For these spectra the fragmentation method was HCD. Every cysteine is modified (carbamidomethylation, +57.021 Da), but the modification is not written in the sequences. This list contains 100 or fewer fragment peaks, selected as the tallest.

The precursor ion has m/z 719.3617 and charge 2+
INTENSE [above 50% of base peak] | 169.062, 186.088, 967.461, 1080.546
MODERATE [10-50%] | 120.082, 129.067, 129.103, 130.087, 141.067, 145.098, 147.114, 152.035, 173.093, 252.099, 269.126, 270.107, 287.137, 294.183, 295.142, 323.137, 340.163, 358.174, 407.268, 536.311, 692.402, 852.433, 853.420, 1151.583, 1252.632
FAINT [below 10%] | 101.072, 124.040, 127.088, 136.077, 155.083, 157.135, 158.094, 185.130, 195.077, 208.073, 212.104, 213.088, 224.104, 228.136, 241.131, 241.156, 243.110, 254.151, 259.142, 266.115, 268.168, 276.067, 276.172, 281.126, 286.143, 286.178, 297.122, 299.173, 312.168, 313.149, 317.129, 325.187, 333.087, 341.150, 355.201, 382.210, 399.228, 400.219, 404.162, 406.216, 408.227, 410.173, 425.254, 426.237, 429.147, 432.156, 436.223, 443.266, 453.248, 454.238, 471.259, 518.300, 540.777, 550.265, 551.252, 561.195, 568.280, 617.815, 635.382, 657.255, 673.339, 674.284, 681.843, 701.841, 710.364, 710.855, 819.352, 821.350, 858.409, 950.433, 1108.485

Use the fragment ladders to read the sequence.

Precursor neutral mass is 1436.709 Da (m/z 719.3617, charge state 2+).

Here is the y series, read from the C-terminus and starting from water plus a proton (19.018):
y1 147.114: +128.096 = K
y2 294.183: +147.069 = F
y3 407.268: +113.085 = L/I
y4 536.311: +129.043 = E
y5 635.382: +99.071 = V
y6 692.402: +57.020 = G
y7 852.433: +160.031 = C(+57.02)
y8 967.461: +115.028 = perhaps D
y9 1080.546: +113.085 = L/I
y10 1151.583: +71.037 = A
y11 1252.632: +101.049 = T
Remaining mass between the last y ion and MH+: 185.08 = a mass that would fit A + N, or G + Q

Here is the b series, read from the N-terminus and starting from a proton (1.007):
b2 186.088: +185.081 = a mass that would fit A + N, or G + Q
b3 287.137: +101.049 = T
b4 358.174: +71.037 = A
b5 471.259: +113.085 = L/I

Together the steps give [185.081]TAL[115.028]CGVELFK, with each open stretch written as its mass. Each L may be isoleucine.

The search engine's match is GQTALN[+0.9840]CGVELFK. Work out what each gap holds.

The gap of 185.081 is GQ, calculated 185.080.
The gap of 115.028 is N[+0.9840], calculated 115.027.
Calculated mass 1436.697 Da; observed 1436.709 Da.

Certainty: 99%
What each peak is: 147.114 = y1, 294.183 = y2, 407.268 = y3, 536.311 = y4, 635.382 = y5, 692.402 = y6, 852.433 = y7, 967.461 = y8, 1080.546 = y9, 540.777 = y9 2+, 1151.583 = y10, 1252.632 = y11, 186.088 = b2, 287.137 = b3, 358.174 = b4, 471.259 = b5, 129.103 = y1-H2O, 130.087 = y1-NH3, 276.172 = y2-H2O, 518.300 = y4-H2O, 950.433 = y8-NH3, 617.815 = y11-H2O 2+, 681.843 = y12-H2O 2+, 169.062 = b2-NH3, 269.126 = b3-H2O, 270.107 = b3-NH3, 340.163 = b4-H2O, 341.150 = b4-NH3, 453.248 = b5-H2O, 568.280 = b6-H2O, 158.094 = a2, 259.142 = a3, 443.266 = a5, 145.098 = int. TA-CO, 155.083 = int. TA-H2O, 157.135 = int. AL-CO, 173.093 = int. TA, 185.130 = int. AL, 268.168 = int. TAL-H2O, 276.067 = int. N[+0.9840]C, 286.143 = int. GVE, 286.178 = int. TAL, 317.129 = int. CGV, 333.087 = int. N[+0.9840]CG, 399.228 = int. GVEL, 432.156 = int. N[+0.9840]CGV, 101.072 = Q immonium, 120.082 = F immonium